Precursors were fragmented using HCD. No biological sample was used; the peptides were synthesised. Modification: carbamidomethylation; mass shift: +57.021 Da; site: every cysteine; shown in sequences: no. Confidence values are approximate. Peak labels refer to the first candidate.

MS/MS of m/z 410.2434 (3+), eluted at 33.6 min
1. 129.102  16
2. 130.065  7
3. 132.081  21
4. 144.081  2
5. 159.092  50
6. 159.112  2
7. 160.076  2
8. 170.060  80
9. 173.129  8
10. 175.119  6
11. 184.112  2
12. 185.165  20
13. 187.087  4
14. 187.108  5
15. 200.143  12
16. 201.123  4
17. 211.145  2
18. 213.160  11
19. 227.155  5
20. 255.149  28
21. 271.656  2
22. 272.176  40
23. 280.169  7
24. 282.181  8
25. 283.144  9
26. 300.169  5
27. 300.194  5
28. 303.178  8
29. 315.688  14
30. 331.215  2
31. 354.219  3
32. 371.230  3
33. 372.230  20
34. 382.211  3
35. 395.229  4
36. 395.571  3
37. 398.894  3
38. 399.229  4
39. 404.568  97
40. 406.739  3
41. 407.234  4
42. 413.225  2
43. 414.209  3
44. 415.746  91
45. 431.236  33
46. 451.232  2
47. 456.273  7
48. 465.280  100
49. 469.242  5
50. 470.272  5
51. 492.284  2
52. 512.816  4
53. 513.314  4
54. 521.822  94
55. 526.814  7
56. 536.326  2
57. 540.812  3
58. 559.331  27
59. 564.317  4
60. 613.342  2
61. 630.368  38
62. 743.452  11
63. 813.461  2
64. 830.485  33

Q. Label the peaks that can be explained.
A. 175.119 [y1], 303.178 [y2], 431.236 [y3], 559.331 [y4], 280.169 [y4 2+], 630.368 [y5], 315.688 [y5 2+], 743.452 [y6], 372.230 [y6 2+], 830.485 [y7], 415.746 [y7 2+], 465.280 [y8 2+], 521.822 [y9 2+], 300.169 [b2], 413.225 [y3-H2O], 414.209 [y3-NH3], 271.656 [y4-NH3 2+], 613.342 [y5-NH3], 813.461 [y7-NH3], 406.739 [y7-H2O 2+], 407.234 [y7-NH3 2+], 456.273 [y8-H2O 2+], 512.816 [y9-H2O 2+], 513.314 [y9-NH3 2+], 272.176 [a2], 404.568 [parent-NH3 3+], 159.112 [internal VS-CO], 173.129 [internal SL-CO], 185.165 [internal LV-CO], 187.108 [internal VS], 201.123 [internal SL], 213.160 [internal LV], 282.181 [internal LVS-H2O], 300.194 [internal LVS], 371.230 [internal VSLA], 159.092 [imm. W]

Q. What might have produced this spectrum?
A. WLVSLAKQQR, 0.99

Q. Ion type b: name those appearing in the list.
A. b2.

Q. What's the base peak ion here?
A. That peak, m/z 465.280, is y8 2+: the last 8 residues (VSLAKQQR), charge 2+.

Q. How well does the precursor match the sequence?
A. Error in ppm: -0.3 (calculated m/z 410.2435).

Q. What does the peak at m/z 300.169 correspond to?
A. m/z 300.169: b2, the first 2 residues (WL), charge 1+.